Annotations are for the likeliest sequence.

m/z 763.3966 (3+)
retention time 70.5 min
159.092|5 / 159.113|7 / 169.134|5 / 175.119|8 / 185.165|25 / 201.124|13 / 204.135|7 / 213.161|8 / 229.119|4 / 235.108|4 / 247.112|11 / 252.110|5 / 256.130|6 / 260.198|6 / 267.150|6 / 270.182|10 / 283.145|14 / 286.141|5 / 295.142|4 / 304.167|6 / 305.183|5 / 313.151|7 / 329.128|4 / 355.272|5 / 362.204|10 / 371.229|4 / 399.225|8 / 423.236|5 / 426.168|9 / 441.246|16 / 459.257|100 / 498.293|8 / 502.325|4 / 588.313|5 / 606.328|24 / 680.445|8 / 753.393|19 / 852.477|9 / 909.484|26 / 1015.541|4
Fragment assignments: a2 = 185.17, internal ID-CO = 201.12, y2 = 204.14, b2 = 213.16, internal ID = 229.12, internal PGT = 256.13, b3 = 270.18, internal GID = 286.14, internal GVF = 304.17, y3 = 305.18, internal PGTG = 313.15, y4 = 362.20, internal IGID = 399.23, y5-H2O = 441.25, y5 = 459.26, b5 = 498.29, y6-H2O = 588.31, y6 = 606.33, y7 = 753.39, y9 = 909.48, b10-H2O = 1015.54
Ranking:
1. VIGIDLGTTYC(cam)SVGVFFPGTGK: 0.99
Modified residues: carbamidomethylation on C11
Precursor mass error: +5.3 ppm
Matched intensity: 72%
Backbone bonds with an ion: 10 of 21
Measured neutral mass: 2287.168 Da

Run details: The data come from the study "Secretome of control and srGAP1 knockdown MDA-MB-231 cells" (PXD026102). Taxon: Homo sapiens. Sample details: strain: MDA-MB-231; material: conditioned medium (secretome); health: breast cancer; time: 48 h conditioning. The enzyme used for digestion was trypsin. Source instrument: Q Exactive HF.